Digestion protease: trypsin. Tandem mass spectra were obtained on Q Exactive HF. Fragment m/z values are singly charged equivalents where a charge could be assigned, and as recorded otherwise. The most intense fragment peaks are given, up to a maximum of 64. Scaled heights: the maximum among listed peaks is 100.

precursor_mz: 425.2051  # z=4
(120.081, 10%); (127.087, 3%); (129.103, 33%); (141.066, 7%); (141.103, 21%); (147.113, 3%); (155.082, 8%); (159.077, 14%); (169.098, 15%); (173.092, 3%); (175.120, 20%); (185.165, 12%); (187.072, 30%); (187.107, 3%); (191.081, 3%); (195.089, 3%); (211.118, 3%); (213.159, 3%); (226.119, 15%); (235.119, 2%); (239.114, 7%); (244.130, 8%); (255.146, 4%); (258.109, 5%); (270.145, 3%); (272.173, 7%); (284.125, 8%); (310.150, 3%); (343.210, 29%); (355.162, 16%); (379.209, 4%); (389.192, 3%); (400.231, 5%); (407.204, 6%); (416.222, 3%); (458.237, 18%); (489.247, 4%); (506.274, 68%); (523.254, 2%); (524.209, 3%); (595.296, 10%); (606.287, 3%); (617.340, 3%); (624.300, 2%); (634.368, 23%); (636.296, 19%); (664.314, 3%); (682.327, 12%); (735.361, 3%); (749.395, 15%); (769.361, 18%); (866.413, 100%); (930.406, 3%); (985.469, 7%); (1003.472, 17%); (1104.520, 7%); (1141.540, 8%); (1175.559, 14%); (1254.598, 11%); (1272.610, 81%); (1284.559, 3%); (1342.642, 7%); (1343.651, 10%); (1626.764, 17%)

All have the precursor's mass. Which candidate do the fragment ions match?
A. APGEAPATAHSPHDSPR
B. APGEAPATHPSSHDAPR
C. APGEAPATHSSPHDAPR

APGEAPATHPSSHDAPR, choice B.

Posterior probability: 99%
Annotation:
175.120 → y(1)
272.173 → y(2)
343.210 → y(3)
458.237 → y(4)
595.296 → y(5)
682.327 → y(6)
769.361 → y(7)
866.413 → y(8)
1003.472 → y(9)
1104.520 → y(10)
1175.559 → y(11)
1272.610 → y(12)
1343.651 → y(13)
1626.764 → y(16)
169.098 → b(2)
226.119 → b(3)
355.162 → b(4)
523.254 → b(6)
255.146 → y(2)-NH3
664.314 → y(6)-H2O
985.469 → y(9)-H2O
1254.598 → y(12)-H2O
141.103 → a(2)
127.087 → PG-CO internal
155.082 → PG internal
159.077 → GE-CO internal
173.092 → AT internal
187.072 → GE internal
211.118 → TH-CO internal
235.119 → HP internal
239.114 → TH internal
258.109 → GEA internal
270.145 → PAT internal
284.125 → PGE internal
310.150 → ATH internal
407.204 → PATH internal
524.209 → PSSHD internal